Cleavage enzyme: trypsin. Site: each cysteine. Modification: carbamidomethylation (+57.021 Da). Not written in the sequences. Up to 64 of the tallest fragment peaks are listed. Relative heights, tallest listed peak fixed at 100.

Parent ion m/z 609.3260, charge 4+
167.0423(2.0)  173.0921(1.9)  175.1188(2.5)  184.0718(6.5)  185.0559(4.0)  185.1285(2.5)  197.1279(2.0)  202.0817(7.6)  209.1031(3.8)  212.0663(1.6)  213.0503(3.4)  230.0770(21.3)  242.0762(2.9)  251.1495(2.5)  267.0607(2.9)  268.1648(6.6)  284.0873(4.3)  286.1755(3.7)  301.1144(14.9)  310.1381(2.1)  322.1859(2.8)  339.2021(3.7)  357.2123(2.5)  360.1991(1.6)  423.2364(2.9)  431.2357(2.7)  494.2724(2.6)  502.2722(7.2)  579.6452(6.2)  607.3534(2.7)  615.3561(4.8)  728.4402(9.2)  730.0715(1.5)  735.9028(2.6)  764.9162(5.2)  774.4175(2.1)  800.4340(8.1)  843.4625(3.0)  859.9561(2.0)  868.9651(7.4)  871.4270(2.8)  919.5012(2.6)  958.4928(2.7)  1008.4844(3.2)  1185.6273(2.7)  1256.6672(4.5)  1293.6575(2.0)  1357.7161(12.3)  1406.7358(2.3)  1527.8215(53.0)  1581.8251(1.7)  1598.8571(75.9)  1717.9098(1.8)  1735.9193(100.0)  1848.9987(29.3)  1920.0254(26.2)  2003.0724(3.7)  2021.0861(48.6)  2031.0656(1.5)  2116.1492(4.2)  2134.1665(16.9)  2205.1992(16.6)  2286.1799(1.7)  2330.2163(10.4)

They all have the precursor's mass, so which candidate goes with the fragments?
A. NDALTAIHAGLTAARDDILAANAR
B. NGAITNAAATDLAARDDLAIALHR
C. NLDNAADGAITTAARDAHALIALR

Answer: A

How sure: confident
Fragment matches:
1735.9193	y17+
1598.8571	y16+
1527.8215	y15+
2021.0861	y20+
1848.9987	y18+
1920.0254	y19+
230.0770	b2+
2134.1665	y21+
2205.1992	y22+
301.1144	b3+
1357.7161	y13+
728.4402	y7+
202.0817	a2+
502.2722	y5+
268.1648	internal ALT-H2O
615.3561	y6+
1256.6672	y12+
284.0873	b3-NH3+
2116.1492	y21-H2O+
209.1031	internal HA
286.1755	internal ALT
2003.0724	y20-H2O+
213.0503	b2-NH3+
843.4625	y8+
423.2364	internal TAIH
322.1859	internal AIH
958.4928	y9+
1185.6273	y11+
431.2357	y4+
735.9028	y14++
175.1188	y1+
251.1495	internal IH
357.2123	internal ALTA
185.1285	internal AL
859.9561	y17-NH3++
173.0921	internal TA
1717.9098	y17-H2O+
1581.8251	y16-NH3+
360.1991	y3+
212.0663	b2-H2O+